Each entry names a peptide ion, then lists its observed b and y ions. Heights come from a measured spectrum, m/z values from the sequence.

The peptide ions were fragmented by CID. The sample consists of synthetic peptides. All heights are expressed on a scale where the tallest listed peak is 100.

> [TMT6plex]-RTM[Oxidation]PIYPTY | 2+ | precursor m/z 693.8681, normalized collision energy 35
283.129 = 13.0 [y2];
380.182 = 78.0 [y3];
386.271 = 5.0 [b1];
422.749 = 14.0 [b5++];
487.319 = 3.0 [b2];
504.281 = 50.0 [b6++];
543.245 = 36.0 [y4];
552.807 = 21.0 [b7++];
603.331 = 35.0 [b8++];
634.354 = 21.0 [b3];
753.382 = 15.0 [y6];
844.491 = 31.0 [b5];
900.417 = 2.0 [y7];
1001.465 = 1.0 [y8];
1007.555 = 100.0 [b6];
1205.655 = 2.0 [b8]

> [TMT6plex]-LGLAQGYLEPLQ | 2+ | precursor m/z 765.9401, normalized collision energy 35
260.160 = 2.0 [y2];
357.213 = 39.0 [y3];
486.256 = 7.0 [y4];
513.360 = 2.0 [b3];
584.397 = 2.0 [b4];
599.340 = 4.0 [y5];
712.456 = 5.0 [b5];
819.425 = 3.0 [y7];
932.540 = 11.0 [b7];
947.483 = 2.0 [y8];
1018.520 = 2.0 [y9];
1045.624 = 21.0 [b8];
1174.667 = 100.0 [b9];
1188.626 = 1.0 [y11];
1384.804 = 9.0 [b11]

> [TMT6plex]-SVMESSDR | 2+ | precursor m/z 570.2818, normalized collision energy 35
175.119 = 25.0 [y1];
290.146 = 2.0 [y2];
317.202 = 11.0 [b1];
377.178 = 3.0 [y3];
416.271 = 19.0 [b2];
464.210 = 55.0 [y4];
547.311 = 27.0 [b3];
593.253 = 5.0 [y5];
676.354 = 77.0 [b4];
724.293 = 17.0 [y6];
763.386 = 18.0 [b5];
823.361 = 14.0 [y7];
850.418 = 11.0 [b6];
965.445 = 100.0 [b7]

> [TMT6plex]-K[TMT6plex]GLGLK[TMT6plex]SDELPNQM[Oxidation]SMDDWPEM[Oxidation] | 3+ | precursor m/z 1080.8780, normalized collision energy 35
392.149 = 37.2 [y3];
578.228 = 20.9 [y4];
587.428 = 7.0 [b1];
642.952 = 9.3 [b6++];
644.450 = 4.7 [b2];
686.468 = 4.7 [b7++];
743.982 = 90.7 [b8++];
757.534 = 4.7 [b3];
808.282 = 55.8 [y6];
814.555 = 2.3 [b4];
865.045 = 100.0 [b10++];
913.571 = 2.3 [b11++];
927.639 = 4.7 [b5];
939.322 = 2.3 [y7];
970.593 = 20.9 [b12++];
1026.354 = 88.4 [y8];
1034.622 = 34.9 [b13++];
1108.140 = 4.7 [b14++];
1151.656 = 4.7 [b15++];
1173.390 = 2.3 [y9];
1214.039 = 2.3 [y18++];
1217.176 = 9.3 [b16++];
1242.550 = 11.6 [y19++];
1274.690 = 30.2 [b17++];
1284.897 = 2.3 [b6];
1301.448 = 27.9 [y10];
1332.203 = 88.4 [b18++];
1371.929 = 7.0 [b7];
1486.956 = 7.0 [b8];
1512.544 = 11.6 [y12];
1729.083 = 4.7 [b10]

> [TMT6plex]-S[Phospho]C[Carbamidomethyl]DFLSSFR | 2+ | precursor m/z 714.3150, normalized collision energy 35
248.629 = 1.0 [y4++];
305.171 = 3.0 [y5++];
322.187 = 4.0 [y2];
378.706 = 3.0 [y6++];
397.169 = 11.0 [b1];
409.219 = 8.0 [y3];
496.251 = 20.0 [y4];
557.199 = 4.0 [b2];
609.336 = 16.0 [y5];
672.226 = 66.0 [b3];
756.404 = 100.0 [y6];
819.295 = 12.0 [b4];
871.431 = 6.0 [y7];
932.379 = 19.0 [b5];
1031.462 = 22.0 [y8];
1253.511 = 2.0 [b8]